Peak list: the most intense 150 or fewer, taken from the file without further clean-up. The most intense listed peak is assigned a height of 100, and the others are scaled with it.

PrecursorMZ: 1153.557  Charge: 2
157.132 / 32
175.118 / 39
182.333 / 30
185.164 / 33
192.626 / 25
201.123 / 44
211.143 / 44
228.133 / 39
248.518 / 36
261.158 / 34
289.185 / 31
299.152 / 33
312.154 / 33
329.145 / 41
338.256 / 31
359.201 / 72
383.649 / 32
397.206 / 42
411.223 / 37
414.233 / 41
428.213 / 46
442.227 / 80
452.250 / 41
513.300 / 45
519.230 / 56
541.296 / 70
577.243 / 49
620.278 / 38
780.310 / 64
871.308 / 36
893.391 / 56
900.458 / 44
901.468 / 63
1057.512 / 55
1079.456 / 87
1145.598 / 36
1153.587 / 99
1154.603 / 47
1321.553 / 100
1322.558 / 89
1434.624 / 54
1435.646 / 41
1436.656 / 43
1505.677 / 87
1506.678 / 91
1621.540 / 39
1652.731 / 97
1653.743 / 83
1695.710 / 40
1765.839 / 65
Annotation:
y11: 1321.553
y14: 1652.731
y13+i: 1506.678
y11+i: 1322.558
y13: 1505.677
y9: 1079.456
y14+i: 1653.743
b5: 442.227
y3: 359.201
b6: 541.296
y15: 1765.839
y6: 780.310
y7: 893.391
y4: 519.230
y12: 1434.624
int(QGEI): 428.213
a6: 513.300
a5: 414.233
int(LN): 228.133
y1: 175.118
y5: 620.278
int(LF): 261.158
a2: 157.132
Top candidate: AIEGAVLFALNQGEIC[Carbamidomethyl]TC[Carbamidomethyl]PSR
Certainty: 0.99
Molecular formula: C98H160N28O32S2 | Calculated mass: 2305.1195 Da | Matched intensity: 57% | Cleavages seen: 13 of 20 | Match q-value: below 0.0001 | Species: Flavobacterium johnsoniae | Order not fixed by the main ion series: A1-A5, N11-Q12, G13-E14, P19-S20

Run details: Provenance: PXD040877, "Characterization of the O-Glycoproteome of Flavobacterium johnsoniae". The material is from Flavobacterium johnsoniae UW101. Sample details: strain: UW101; material: soluble fraction; extract: SDS-PAGE gel bands, trypsin digest. Digestion: trypsin. Note that the instrument was Orbitrap Fusion Lumos.